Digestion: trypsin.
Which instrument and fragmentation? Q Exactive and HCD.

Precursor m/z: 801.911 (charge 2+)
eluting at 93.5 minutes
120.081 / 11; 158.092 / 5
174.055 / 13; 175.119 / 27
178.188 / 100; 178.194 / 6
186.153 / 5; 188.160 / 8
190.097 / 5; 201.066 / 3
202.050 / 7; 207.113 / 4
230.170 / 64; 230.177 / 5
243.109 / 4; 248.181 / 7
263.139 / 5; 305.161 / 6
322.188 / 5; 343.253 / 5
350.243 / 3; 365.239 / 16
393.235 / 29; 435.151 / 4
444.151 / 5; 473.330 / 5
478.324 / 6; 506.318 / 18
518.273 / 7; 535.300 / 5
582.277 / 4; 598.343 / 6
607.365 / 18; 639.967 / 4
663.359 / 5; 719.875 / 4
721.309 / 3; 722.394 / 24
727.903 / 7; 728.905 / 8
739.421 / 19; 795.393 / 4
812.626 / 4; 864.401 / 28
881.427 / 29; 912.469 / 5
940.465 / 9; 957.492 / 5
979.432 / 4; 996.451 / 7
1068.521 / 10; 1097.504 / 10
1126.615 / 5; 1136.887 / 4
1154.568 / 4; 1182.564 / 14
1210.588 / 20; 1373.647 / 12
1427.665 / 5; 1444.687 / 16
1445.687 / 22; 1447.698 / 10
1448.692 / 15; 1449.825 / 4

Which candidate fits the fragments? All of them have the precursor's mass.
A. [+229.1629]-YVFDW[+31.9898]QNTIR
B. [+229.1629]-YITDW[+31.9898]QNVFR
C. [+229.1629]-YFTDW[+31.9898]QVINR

It is B, [+229.1629]-YITDW[+31.9898]QNVFR. Ion types: b and y; matched: 3 for A, 15 for B and 3 for C.

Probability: 0.90
Marked peaks: 230.170 [intact tag], 881.427 [y6], 393.235 [b1], 864.401 [y6-NH3], 175.119 [y1], 722.394 [b4], 1210.588 [y9], 506.318 [b2], 607.365 [b3], 365.239 [a1], 1182.564 [b7], 120.081 [immonium F], 1068.521 [b6], 1097.504 [y8], 940.465 [b5], 996.451 [y7], 518.273 [y4-NH3], 478.324 [a2], 305.161 [y2-NH3], 158.092 [y1-NH3], 535.300 [y4], 912.469 [a5], 322.188 [y2], 663.359 [y5], 1154.568 [a7], 243.109 [int. QN], 435.151 [int. TDW[+31.9898]], 979.432 [y7-NH3]